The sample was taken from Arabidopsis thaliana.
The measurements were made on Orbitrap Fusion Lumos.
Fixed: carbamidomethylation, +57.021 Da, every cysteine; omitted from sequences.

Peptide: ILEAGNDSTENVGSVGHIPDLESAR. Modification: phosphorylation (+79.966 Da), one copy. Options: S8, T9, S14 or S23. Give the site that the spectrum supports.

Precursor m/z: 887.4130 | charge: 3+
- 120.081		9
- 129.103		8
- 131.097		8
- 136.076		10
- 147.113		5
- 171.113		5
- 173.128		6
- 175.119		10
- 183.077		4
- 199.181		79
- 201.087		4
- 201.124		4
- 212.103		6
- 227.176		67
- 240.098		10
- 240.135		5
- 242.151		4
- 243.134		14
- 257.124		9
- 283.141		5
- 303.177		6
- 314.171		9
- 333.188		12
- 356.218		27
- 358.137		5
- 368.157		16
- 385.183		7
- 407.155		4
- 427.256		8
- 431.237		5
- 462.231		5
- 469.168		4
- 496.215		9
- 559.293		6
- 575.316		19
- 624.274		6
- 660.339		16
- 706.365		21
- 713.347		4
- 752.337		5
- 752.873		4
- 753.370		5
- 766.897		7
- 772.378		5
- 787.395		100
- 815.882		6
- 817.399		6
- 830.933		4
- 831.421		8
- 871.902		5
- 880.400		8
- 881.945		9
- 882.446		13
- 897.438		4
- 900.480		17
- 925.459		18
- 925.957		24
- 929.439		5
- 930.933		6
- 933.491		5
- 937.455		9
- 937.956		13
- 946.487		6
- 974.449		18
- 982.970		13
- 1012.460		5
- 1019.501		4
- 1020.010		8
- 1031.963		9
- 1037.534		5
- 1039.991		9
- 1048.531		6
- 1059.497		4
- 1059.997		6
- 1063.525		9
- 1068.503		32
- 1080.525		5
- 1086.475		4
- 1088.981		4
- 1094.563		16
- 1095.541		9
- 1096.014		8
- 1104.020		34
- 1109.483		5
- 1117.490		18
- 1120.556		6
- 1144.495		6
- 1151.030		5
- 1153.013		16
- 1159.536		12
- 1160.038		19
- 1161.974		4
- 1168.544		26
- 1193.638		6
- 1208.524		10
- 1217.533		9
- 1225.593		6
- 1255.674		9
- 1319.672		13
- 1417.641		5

ion(s): y15++ at 815.882, y16++ at 880.400 and y13+ at 1417.641 | fits: S14 | does not fit: T9. Looking at y15++ at 815.882, y16++ at 880.400 and y17++ at 930.933, the match is with S14, not with S8. The assignment to S14 agrees with y5+ at 575.316, y7+ at 787.395 and y8+ at 900.480, while the assignment to S23 does not. It sits on S14: ILEAGNDSTENVGS[+79.9663]VGHIPDLESAR.

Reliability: 99%
Peak labels: 175.119 y1+, 333.188 y3+, 462.231 y4+, 575.316 y5+, 787.395 y7+, 900.480 y8+, 1037.534 y9+, 1094.563 y10+, 1193.638 y11+, 1417.641 y13+, 815.882 y15++, 880.400 y16++, 930.933 y17++, 974.449 y18++, 1031.963 y19++, 1088.981 y20++, 1117.490 y21++, 1153.013 y22++, 1217.533 y23++, 227.176 b2+, 356.218 b3+, 427.256 b4+, 713.347 b7+, 1319.672 y13-H3PO4+, 660.339 y13-H3PO4++, 766.897 y15-H3PO4++, 831.421 y16-H3PO4++, 881.945 y17-H3PO4++, 925.459 y18-H3PO4++, 982.970 y19-H3PO4++, 1039.991 y20-H3PO4++, 1068.503 y21-H3PO4++, 1104.020 y22-H3PO4++, 1168.544 y23-H3PO4++, 1208.524 y23-H2O++, 1012.460 b10-H2O+, 199.181 a2+, 183.077 internal EA-H2O, 201.087 internal EA, 243.134 internal LE, 314.171 internal LEA, 358.137 internal AGND, 882.446 y17-H3PO4++ iso1, 925.957 y18-H3PO4++ iso1